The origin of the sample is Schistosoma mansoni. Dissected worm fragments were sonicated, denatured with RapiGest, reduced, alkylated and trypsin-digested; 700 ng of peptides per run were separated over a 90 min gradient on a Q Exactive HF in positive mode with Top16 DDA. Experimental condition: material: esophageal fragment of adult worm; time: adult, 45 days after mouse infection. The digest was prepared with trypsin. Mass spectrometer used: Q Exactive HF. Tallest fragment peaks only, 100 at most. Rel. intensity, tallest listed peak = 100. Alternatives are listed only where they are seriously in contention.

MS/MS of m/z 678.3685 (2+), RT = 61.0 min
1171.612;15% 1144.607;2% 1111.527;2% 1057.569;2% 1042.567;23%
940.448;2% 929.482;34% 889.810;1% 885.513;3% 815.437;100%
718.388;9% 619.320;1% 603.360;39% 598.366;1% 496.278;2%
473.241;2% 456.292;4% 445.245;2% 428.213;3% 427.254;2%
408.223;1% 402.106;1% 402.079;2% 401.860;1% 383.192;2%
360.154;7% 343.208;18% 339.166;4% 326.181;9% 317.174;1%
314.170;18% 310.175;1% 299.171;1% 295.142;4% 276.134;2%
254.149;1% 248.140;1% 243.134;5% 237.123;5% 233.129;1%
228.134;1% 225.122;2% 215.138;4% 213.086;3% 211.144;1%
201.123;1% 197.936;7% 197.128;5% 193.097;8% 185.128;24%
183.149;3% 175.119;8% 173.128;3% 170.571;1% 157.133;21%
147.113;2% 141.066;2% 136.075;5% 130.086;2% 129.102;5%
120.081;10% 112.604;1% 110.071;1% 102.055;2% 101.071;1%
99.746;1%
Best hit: ALELNPDFIPAR
Assignment confidence: confident
Modified residues: none | Molecular formula: C62H98N16O18 | Calculated monoisotopic mass: 1354.7245 Da | Error: -1.5 ppm | Explained intensity: 79% | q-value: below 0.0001 | From protein: Putative DNAj (Hsp40) homolog, subfamily C, member (G4V985) | Residues: 90-101 | Observed mass: 1354.722 Da | Order not shown by the fragments: A1-L2, P10-A11
Fragment assignments:
ion	m/z
y1	175.119
y3	343.208
y4	456.292
y5	603.360
y6	718.388
y7	815.437
y7^2+	408.223
y8	929.482
y9	1042.567
y10	1171.612
b2	185.128
b3	314.170
b4	427.254
y3-17	326.181
a2	157.133
internal-IP-28	183.149
internal-IP	211.144
internal-PD	213.086
internal-LE-28	215.138
internal-LE-18	225.122
internal-LN	228.134
internal-LE	243.134
internal-PDF	360.154
internal-PDFI	473.241
immonium E	102.055
immonium F	120.081